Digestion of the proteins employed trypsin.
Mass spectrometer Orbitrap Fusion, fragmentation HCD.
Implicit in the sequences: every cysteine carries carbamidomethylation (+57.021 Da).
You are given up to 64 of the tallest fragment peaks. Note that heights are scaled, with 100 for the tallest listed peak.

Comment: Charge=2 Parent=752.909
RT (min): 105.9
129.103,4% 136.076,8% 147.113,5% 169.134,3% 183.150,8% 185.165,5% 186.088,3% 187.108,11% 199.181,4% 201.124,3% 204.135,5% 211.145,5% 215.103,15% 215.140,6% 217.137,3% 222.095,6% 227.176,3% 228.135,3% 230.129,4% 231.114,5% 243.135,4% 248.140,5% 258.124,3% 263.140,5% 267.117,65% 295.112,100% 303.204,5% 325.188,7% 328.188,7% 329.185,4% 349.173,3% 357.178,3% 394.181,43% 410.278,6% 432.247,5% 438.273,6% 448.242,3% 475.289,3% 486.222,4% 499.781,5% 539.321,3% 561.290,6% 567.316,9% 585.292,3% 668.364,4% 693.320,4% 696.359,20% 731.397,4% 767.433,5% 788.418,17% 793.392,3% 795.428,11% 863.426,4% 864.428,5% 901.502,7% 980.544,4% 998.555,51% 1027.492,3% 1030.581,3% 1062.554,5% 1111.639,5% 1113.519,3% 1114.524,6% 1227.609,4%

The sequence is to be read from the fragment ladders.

Given a precursor m/z of 752.909 and a charge of 2+, the neutral mass equals 1503.803 Da.

y ladder as read from the C-terminus, with water plus a proton (19.018) as the base:
y1 147.113: +128.095 = K
y2 204.135: +57.022 = G
y3 303.204: +99.069 = V
y4 432.247: +129.043 = E
y5 561.290: +129.043 = E
y7 731.397: +170.107 = perhaps A + V, or G + L/I (order unknown)
y8 788.418: +57.021 = G
y9 901.502: +113.084 = L/I
y10 998.555: +97.053 = P
y11 1111.639: +113.084 = L/I
The gap from the last y ion to the whole peptide (MH+) is 393.17, which corresponds to a gap (residues unknown)

The b ladder begins at 1.007 (a proton) and is read from the N-terminus:
b2 295.112: +294.105 = perhaps F + M(+15.99), or M + Y (order unknown)
b3 394.181: +99.069 = V

Combined: {294.105}VLPLG{170.107}EEVGK. These steps give only the mass of each gap. Leu and Ile weigh the same, so both are written L.

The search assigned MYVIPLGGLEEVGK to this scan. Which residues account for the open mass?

- MY: calculated 294.104, observed 294.105
- GL: calculated 170.106, observed 170.107
The whole peptide comes to 1503.801 Da, against 1503.803 measured.

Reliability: 99%
Assigned peaks: 129.103 (y1-H2O), 136.076 (imm Y), 147.113 (y1), 183.150 (IP-CO internal), 187.108 (y2-NH3), 204.135 (y2), 211.145 (IP internal), 215.140 (LE-CO internal), 228.135 (LGG internal), 243.135 (LE internal), 263.140 (YV internal), 267.117 (a2), 295.112 (b2), 303.204 (y3), 325.188 (PLGG internal), 357.178 (GGLE internal), 394.181 (b3), 432.247 (y4), 438.273 (PLGGL internal), 499.781 (y10^2), 561.290 (y5), 567.316 (PLGGLE internal), 731.397 (y7), 788.418 (y8), 901.502 (y9), 980.544 (y10-H2O), 998.555 (y10), 1111.639 (y11)